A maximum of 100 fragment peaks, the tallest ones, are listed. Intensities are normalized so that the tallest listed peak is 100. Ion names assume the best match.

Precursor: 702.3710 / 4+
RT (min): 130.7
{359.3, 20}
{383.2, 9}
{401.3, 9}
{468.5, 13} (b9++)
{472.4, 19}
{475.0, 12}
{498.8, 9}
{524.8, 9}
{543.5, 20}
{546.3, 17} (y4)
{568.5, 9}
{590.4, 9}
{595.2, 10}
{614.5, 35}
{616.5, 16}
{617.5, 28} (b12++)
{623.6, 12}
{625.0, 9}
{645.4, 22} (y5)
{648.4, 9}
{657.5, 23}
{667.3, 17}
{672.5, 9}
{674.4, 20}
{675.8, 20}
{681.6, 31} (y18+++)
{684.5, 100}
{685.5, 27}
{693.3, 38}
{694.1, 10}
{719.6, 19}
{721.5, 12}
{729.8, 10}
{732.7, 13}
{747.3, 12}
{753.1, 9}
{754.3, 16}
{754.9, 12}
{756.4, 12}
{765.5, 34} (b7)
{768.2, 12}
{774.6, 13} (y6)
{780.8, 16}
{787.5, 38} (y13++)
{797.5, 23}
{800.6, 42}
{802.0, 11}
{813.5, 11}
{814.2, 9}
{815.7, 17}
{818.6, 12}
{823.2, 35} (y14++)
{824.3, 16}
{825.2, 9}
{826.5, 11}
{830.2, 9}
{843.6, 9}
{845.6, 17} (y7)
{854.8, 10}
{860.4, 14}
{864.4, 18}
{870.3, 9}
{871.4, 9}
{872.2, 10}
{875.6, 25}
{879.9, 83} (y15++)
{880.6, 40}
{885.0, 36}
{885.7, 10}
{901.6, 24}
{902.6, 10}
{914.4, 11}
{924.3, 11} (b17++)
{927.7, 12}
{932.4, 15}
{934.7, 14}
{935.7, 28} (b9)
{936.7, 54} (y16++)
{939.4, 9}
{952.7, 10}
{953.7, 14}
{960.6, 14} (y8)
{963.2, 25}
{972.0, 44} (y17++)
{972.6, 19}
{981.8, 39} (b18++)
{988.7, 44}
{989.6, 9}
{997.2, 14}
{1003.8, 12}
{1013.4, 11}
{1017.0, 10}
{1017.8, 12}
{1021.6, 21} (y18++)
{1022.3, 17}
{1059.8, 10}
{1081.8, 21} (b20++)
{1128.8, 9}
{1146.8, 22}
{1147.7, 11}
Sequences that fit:
  K[+8.0142]FGVEPVVAINAFIHDTDAEVEYVK[+8.0142] [0.99]
Modifications: a heavy SILAC label on K1 and a heavy SILAC label on K25
Precursor mass error: -0.4 ppm
Backbone bonds with an ion: 11 of 24
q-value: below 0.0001
Precursor neutral mass: 2805.455 Da
Order not fixed by the main ion series: K1-V7, F13-T17, E22-K25

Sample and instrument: The material is from Staphylococcus aureus subsp. aureus str. Newman. Digestion: trypsin. Peptides were fragmented with CID. Fragment masses are of low resolution, good to about 0.5 m/z.